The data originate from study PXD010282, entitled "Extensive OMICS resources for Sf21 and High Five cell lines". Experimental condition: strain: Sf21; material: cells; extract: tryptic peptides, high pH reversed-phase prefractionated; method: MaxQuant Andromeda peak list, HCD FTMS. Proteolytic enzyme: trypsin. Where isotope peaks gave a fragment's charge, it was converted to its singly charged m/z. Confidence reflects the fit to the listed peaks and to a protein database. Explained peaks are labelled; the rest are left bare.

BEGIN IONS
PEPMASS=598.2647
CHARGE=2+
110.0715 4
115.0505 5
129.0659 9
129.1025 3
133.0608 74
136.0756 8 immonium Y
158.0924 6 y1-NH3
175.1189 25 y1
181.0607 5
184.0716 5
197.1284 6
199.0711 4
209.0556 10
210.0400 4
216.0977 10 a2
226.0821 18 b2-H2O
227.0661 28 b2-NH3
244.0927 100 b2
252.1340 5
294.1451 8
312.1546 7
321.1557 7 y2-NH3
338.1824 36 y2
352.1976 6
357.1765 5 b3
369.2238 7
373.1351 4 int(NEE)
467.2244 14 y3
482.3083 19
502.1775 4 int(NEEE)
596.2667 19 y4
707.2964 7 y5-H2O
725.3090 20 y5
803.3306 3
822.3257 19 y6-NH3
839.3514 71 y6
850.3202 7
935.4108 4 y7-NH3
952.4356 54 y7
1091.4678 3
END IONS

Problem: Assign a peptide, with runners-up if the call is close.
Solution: DQINEEEYR
Chance of being right: 99%
Alternatives: nothing close

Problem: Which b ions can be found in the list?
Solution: b2 and b3.

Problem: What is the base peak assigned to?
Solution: m/z 244.0927 is identified as b2, representing the first 2 residues (DQ), charge 1+.

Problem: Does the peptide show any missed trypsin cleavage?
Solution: No missed sites.